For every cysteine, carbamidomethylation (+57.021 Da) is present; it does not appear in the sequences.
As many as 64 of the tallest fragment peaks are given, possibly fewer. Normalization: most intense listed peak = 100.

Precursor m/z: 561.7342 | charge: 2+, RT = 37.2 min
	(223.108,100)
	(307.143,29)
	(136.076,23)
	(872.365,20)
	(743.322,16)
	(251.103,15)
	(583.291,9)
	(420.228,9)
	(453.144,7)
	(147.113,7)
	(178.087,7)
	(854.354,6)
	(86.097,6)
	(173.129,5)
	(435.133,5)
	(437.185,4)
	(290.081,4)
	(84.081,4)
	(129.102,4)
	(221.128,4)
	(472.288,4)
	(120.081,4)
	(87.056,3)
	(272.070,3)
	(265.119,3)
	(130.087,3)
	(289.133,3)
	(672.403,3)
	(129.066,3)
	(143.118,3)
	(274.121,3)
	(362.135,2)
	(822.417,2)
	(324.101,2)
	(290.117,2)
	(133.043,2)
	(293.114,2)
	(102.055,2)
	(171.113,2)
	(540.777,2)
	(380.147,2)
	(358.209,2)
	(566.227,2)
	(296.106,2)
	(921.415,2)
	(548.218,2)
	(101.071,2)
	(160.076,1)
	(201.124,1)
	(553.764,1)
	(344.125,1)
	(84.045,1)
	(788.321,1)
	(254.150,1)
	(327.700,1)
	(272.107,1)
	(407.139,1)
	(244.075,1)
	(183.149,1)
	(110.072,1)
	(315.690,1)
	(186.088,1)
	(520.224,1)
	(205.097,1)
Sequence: SYECYICK (confidence 99%)
Modified residues: only the fixed ones | Chemical formula: C48H71N11O16S2 | Monoisotopic mass: 1121.4522 Da | Mass error: +1.5 ppm | Backbone bonds with an ion: 6 of 7 | Protein: Zinc finger and BTB domain-containing protein 20 (ZBTB20, Q9HC78) | Observed mass: 1121.454 Da | Order taken from the database: S1-Y2
Annotation: 147.113 = y1 +K, 307.143 = y2 +C, 420.228 = y3 +I, 583.291 = y4 +Y, 743.322 = y5 +C, 872.365 = y6 +E, 251.103 = b2 +SY, 380.147 = b3 +E, 129.102 = y1-H2O, 130.087 = y1-NH3, 289.133 = y2-H2O, 290.117 = y2-NH3, 854.354 = y6-H2O, 362.135 = b3-H2O, 223.108 = a2, 265.119 = internal-YE-CO, 272.070 = internal-EC-H2O, 274.121 = internal-IC, 290.081 = internal-EC, 293.114 = internal-YE, 296.106 = internal-CY-CO, 324.101 = internal-CY, 435.133 = internal-YEC-H2O, 437.185 = internal-CYI, 453.144 = internal-YEC, 566.227 = internal-ECYI, 84.045 = Imm-E-H2O, 84.081 = Imm-K-NH3, 86.097 = Imm-L/I, 102.055 = Imm-E, 133.043 = Imm-C(cam), 136.076 = Imm-Y

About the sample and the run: The origin of the sample is Homo sapiens. Conditions of this sample: strain: U2OS; treatment: hydroxyurea; time: 24 h; extract: His10-SUMO-2 conjugate purification (denaturing). For digestion, trypsin was used. Fragmentation type: HCD.